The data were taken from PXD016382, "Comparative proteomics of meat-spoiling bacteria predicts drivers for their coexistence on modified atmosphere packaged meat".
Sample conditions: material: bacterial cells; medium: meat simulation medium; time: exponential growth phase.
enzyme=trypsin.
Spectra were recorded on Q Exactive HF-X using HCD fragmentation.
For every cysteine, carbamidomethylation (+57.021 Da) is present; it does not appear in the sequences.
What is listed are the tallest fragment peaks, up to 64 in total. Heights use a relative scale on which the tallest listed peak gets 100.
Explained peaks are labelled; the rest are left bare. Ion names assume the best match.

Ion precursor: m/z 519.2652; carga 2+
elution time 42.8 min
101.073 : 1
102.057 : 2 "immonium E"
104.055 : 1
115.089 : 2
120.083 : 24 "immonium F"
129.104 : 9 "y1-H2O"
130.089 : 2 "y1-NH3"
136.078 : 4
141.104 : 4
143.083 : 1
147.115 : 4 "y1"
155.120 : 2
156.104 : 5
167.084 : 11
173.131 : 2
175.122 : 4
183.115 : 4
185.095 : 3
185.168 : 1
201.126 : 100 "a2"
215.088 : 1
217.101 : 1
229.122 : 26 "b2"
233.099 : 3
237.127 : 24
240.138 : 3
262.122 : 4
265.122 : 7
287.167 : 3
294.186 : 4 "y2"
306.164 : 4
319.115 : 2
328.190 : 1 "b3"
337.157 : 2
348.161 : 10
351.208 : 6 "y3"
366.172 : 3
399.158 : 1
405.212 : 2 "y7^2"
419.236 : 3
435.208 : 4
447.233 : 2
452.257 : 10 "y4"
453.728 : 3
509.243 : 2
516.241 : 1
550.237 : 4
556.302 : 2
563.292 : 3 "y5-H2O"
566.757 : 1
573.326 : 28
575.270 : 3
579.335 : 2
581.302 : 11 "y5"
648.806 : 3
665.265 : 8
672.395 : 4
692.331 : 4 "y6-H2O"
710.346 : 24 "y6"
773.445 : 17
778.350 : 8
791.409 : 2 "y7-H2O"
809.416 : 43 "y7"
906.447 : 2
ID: DIVEETGFK
Match probability: 90%
Calculated mass: 1036.5077 Da | Error: +7.9 ppm | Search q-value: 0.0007 | From protein: Alpha/beta hydrolase (BTBSAS_10145, A0A1D2K034) | Location: 137-145 | Observed mass: 1036.516 Da | Residues whose order the peaks leave open: D1-I2
Probable co-eluting peptide: TYTVPMVAR/2 at m/z 519.28, with y1 175.122, b2 265.122, b3 366.172, y5 573.326, y6 672.395, y7 773.445